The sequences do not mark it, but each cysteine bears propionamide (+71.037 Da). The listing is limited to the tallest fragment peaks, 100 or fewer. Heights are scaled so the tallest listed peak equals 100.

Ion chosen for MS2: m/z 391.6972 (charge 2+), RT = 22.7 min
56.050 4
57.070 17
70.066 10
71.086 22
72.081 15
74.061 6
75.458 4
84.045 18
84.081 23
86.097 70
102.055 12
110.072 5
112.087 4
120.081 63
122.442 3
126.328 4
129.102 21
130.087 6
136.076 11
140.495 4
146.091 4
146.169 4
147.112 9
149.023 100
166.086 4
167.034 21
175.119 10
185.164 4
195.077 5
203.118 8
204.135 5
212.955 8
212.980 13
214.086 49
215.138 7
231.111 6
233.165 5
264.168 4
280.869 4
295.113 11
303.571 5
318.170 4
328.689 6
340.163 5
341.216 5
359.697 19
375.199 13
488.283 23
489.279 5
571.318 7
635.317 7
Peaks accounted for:
84.081	immonium K-NH3
86.097	immonium L/I
120.081	immonium F
129.102	y1-H2O
130.087	y1-NH3
147.112	y1
204.135	y2
231.111	b2-CH4SO
295.113	b2
359.697	precursor-CH4SO++
375.199	y4
488.283	y5
571.318	y6-CH4SO
635.317	y6
Proposed peptide: FM[Oxidation]IGNGK - confident
Mods: oxidation on M2 | Formula: C34H55N9O10S | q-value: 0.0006 | Species: Bos taurus | Observed mass: 781.380 Da | Residues the ladder does not order: G4-N5

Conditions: The sample was prepared from Bos taurus. Digested with trypsin. Source instrument: Q Exactive HF.